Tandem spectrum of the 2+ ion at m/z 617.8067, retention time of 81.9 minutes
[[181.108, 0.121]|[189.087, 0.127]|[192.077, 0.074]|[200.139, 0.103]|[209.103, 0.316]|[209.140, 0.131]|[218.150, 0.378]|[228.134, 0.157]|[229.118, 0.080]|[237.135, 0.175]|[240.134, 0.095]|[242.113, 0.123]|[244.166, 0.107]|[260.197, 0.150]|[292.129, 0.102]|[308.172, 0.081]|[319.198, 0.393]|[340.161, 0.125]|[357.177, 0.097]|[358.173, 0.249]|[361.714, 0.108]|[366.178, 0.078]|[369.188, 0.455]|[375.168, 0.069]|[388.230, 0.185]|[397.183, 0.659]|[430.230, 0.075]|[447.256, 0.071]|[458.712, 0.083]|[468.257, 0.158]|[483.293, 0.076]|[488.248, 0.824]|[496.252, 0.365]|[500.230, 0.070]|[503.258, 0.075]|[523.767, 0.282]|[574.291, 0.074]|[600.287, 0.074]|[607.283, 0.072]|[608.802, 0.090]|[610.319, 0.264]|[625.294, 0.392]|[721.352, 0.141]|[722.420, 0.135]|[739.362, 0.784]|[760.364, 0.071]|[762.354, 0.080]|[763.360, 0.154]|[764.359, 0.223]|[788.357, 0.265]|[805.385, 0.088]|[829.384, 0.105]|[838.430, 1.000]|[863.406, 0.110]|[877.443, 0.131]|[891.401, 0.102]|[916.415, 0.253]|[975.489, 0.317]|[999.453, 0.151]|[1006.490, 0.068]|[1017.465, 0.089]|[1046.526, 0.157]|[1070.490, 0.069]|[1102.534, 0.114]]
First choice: STAHVEYQTAK
Confidence in the match: 0.99
Other candidates: -
PTMs: none | Chemical formula: C53H83N15O19 | Share of listed intensity explained: 76% | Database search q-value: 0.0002 | Taxon: Chlorobaculum tepidum | Precursor neutral mass: 1233.599 Da | Peptide ends: one end was not made by the enzyme | Order not shown by the fragments: A10-K11
Assigned peaks: int AH-CO 181.11 | b2 189.09 | y2-H2O 200.14 | int AH 209.10 | int HV-CO 209.14 | y2 218.15 | int VE 229.12 | int HV 237.14 | b3-H2O 242.11 | int YQ 292.13 | int AHV 308.17 | y3 319.20 | int HVE 366.18 | a4 369.19 | b4 397.18 | y4-NH3 430.23 | y4 447.26 | b8++ 458.71 | a5 468.26 | y8++ 488.25 | b5 496.25 | b9-H2O++ 500.23 | y9++ 523.77 | y10++ 574.29 | b6-H2O 607.28 | p-H2O++ 608.80 | y5 610.32 | b6 625.29 | y6-H2O 721.35 | y6 739.36 | a7 760.36 | b7 788.36 | y7 838.43 | b8 916.42 | y8 975.49 | b9-H2O 999.45 | b9 1017.47 | y9 1046.53 | b10-H2O 1070.49

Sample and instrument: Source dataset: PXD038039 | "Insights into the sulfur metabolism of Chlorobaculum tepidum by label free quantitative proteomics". In terms of species, the sample is from Chlorobaculum tepidum TLS. Recorded for this sample: material: whole cell lysate; time: 40 hours post incubation. Cleavage enzyme: trypsin. The experiment used HCD for fragmentation.